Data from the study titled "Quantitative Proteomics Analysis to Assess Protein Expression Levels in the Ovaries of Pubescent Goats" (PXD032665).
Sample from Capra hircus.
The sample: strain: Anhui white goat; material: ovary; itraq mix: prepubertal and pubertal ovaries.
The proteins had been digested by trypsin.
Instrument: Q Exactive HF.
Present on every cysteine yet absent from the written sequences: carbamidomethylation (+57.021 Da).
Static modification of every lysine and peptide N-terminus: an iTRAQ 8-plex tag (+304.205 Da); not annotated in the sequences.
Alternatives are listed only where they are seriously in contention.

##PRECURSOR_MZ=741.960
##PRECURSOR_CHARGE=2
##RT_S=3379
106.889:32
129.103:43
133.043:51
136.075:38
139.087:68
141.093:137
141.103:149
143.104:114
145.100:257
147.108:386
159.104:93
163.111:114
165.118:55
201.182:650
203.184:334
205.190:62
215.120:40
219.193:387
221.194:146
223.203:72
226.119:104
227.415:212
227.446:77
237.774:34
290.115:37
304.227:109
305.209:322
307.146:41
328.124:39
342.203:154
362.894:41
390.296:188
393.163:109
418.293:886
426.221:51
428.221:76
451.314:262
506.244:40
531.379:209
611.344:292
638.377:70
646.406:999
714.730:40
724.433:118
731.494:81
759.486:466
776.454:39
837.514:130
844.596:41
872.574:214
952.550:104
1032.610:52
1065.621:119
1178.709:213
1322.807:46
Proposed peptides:
1. LLDLLCK (0.45)
2. IIDIICK (0.45)
3. LLDLICK (0.10)
I/L variants: identical fragment masses.
Measured neutral mass: 1481.905 Da
Marked peaks, assuming the first: 133.043 Imm-C(cam) | 305.209 tag ion | 342.203 LDL internal | 390.296 a1 | 418.293 b1 | 451.314 y1 | 531.379 b2 | 611.344 y2 | 646.406 b3 | 724.433 y3 | 731.494 a4 | 759.486 b4 | 837.514 y4 | 872.574 b5 | 952.550 y5 | 1032.610 b6 | 1065.621 y6